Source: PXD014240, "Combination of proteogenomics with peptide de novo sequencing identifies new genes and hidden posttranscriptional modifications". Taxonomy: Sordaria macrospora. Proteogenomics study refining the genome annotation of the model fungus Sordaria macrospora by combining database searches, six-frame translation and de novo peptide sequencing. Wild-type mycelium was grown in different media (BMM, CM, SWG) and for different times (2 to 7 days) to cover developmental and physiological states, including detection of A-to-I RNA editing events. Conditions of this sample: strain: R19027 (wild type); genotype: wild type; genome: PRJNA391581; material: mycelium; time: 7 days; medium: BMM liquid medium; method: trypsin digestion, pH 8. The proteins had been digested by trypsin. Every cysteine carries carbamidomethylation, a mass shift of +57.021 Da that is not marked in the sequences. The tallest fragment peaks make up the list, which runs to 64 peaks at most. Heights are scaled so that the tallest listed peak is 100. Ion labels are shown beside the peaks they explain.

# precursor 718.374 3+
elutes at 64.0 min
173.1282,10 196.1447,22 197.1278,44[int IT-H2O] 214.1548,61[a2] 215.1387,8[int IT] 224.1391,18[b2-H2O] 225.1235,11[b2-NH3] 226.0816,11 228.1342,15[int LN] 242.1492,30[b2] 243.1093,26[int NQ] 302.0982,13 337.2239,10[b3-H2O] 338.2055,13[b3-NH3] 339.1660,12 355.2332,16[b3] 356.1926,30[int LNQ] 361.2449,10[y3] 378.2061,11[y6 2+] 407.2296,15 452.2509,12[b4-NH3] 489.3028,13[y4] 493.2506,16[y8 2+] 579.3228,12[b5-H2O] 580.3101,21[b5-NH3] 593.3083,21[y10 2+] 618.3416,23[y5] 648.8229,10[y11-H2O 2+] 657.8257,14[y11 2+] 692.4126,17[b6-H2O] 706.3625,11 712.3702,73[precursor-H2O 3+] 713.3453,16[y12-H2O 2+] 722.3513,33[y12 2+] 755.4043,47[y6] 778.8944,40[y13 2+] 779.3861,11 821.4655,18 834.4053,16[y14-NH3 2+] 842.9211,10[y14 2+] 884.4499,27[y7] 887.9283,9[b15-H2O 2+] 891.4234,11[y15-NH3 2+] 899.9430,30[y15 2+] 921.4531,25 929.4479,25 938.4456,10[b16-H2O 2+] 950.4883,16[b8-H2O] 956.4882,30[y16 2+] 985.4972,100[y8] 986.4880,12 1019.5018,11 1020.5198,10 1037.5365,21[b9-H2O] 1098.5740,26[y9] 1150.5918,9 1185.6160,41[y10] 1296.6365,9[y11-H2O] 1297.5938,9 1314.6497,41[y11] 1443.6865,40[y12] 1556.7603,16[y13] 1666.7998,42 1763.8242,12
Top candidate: QLLNQLEESITEHEQTIK (0.99)
Theoretical neutral mass: 2152.1012 Da; Share of listed intensity explained: 80%; Protein match: Kinesin motor domain-containing protein (SMACR_04212, A0A8S8ZIR7); Stretches of unproven order: Q1-L2, T16-K18